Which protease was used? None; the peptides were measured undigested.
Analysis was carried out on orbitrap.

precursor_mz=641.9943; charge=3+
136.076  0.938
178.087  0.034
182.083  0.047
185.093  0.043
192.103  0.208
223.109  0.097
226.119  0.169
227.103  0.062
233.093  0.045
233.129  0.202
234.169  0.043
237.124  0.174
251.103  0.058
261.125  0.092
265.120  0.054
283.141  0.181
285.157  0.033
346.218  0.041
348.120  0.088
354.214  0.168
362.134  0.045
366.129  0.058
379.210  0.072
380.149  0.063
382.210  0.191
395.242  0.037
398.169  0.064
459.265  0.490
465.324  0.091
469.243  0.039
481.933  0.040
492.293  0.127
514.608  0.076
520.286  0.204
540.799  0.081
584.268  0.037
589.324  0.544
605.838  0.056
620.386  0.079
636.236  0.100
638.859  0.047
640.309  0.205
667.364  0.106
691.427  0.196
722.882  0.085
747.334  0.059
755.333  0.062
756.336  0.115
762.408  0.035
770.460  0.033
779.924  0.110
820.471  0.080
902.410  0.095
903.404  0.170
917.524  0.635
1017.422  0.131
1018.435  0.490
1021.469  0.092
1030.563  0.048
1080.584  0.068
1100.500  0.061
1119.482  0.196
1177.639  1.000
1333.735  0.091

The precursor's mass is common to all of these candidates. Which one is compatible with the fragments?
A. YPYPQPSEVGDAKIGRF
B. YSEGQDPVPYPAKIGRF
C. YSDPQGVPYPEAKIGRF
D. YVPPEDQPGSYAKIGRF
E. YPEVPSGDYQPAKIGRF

C

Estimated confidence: firm
Marked peaks: 379.210 [y3], 492.293 [y4], 620.386 [y5], 691.427 [y6], 346.218 [y6²⁺], 820.471 [y7], 917.524 [y8], 459.265 [y8²⁺], 1080.584 [y9], 540.799 [y9²⁺], 1177.639 [y10], 589.324 [y10²⁺], 638.859 [y11²⁺], 1333.735 [y12], 667.364 [y12²⁺], 779.924 [y14²⁺], 520.286 [y14³⁺], 251.103 [b2], 366.129 [b3], 747.334 [b7], 722.882 [y13-NH3²⁺], 233.093 [b2-H2O], 348.120 [b3-H2O], 223.109 [a2], 226.119 [internal PQ], 227.103 [internal PE], 233.129 [internal PY-CO], 261.125 [internal PY], 283.141 [internal PQG], 285.157 [internal QGV], 382.210 [internal PQGV], 398.169 [internal DPQG], 136.076 [immonium Y]